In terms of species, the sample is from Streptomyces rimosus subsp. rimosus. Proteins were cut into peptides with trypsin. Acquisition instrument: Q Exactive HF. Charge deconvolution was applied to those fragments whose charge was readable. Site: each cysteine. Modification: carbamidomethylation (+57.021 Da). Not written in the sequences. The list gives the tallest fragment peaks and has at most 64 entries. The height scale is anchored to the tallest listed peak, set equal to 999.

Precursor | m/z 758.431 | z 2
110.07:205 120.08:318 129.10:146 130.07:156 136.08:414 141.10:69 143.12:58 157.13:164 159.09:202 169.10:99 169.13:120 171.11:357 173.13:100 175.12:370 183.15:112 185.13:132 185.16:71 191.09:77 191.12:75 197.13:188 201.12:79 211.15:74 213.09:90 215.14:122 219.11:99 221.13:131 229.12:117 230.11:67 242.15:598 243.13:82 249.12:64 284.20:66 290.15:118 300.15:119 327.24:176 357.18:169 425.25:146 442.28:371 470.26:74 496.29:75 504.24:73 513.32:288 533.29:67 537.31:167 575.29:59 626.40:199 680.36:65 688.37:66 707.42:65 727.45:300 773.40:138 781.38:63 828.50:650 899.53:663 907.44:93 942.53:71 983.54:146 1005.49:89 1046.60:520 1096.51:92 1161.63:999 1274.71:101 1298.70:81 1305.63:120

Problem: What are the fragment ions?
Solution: imm F at 120.08; int. AP-CO at 141.10; a(2) at 143.12; int. AI-CO at 157.13; int. AP at 169.10; b(2) at 171.11; y(1) at 175.12; int. AI at 185.13; int. FA-CO at 191.12; int. TI-H2O at 197.13; int. ID-CO at 201.12; int. TI at 215.14; int. FA at 219.11; int. ID at 229.12; b(3) at 242.15; int. AID at 300.15; int. GAID at 357.18; y(4)-NH3 at 425.25; y(4) at 442.28; b(5) at 470.26; y(5)-NH3 at 496.29; y(5) at 513.32; y(6) at 626.40; b(7) at 688.37; y(7) at 727.45; y(8) at 828.50; y(9) at 899.53; y(10) at 1046.60; y(11) at 1161.63; y(12) at 1274.71

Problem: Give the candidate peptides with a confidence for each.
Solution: LGAIDFATTIAPGLR
Conf.: 99%

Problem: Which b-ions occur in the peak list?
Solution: b2, b3, b5 and b7.

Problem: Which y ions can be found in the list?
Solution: y1, y4, y5, y6, y7, y8, y9, y10, y11 and y12.